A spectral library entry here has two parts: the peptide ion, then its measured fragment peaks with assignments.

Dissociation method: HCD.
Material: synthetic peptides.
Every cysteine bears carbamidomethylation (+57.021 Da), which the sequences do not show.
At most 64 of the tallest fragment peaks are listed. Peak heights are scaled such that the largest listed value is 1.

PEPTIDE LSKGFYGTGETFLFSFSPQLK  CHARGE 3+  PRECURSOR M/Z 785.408
102.05: 0.053 "immonium E"
110.07: 0.056
120.08: 1.000 "immonium F"
129.10: 0.325 "y1-H2O"
130.09: 0.079 "y1-NH3"
136.08: 0.231 "immonium Y"
147.11: 0.094 "y1"
169.10: 0.051
175.12: 0.102
180.10: 0.103
183.15: 0.062
187.07: 0.053 "internal-GE"
199.18: 0.086
201.12: 0.061 "b2"
207.11: 0.090 "internal-FS-CO"
211.14: 0.063
215.14: 0.047
216.13: 0.056 "internal-SK"
221.13: 0.070 "internal-TF-CO"
226.12: 0.254 "internal-PQ"
227.18: 0.128
233.16: 0.107 "internal-FL-CO"
235.11: 0.053 "internal-FS"
240.14: 0.048
249.12: 0.073 "internal-TF"
253.15: 0.058
260.20: 0.107 "y2"
261.13: 0.116
261.16: 0.064 "internal-FL"
270.11: 0.061
339.20: 0.142 "internal-PQL"
426.24: 0.056 "internal-SPQL"
442.27: 0.050
485.31: 0.539 "y4"
572.34: 0.225 "y5"
622.31: 0.059
678.35: 0.049
696.37: 0.066 "b6"
719.41: 0.241 "y6"
730.43: 0.050
766.45: 0.079
789.40: 0.055
806.44: 0.427 "y7"
808.42: 0.057
813.42: 0.055
823.48: 0.062
836.42: 0.058
854.44: 0.058 "b8"
900.52: 0.061
926.50: 0.051
935.49: 0.070
941.45: 0.053
953.51: 0.473 "y8"
955.49: 0.066
976.52: 0.075
1012.55: 0.079
1040.52: 0.081 "b10"
1066.60: 0.148 "y9"
1067.59: 0.074
1088.51: 0.049
1105.56: 0.050
1123.55: 0.085 "b11-H2O"
1141.56: 0.083 "b11"
1288.63: 0.095 "b12"
Confidence: 0.99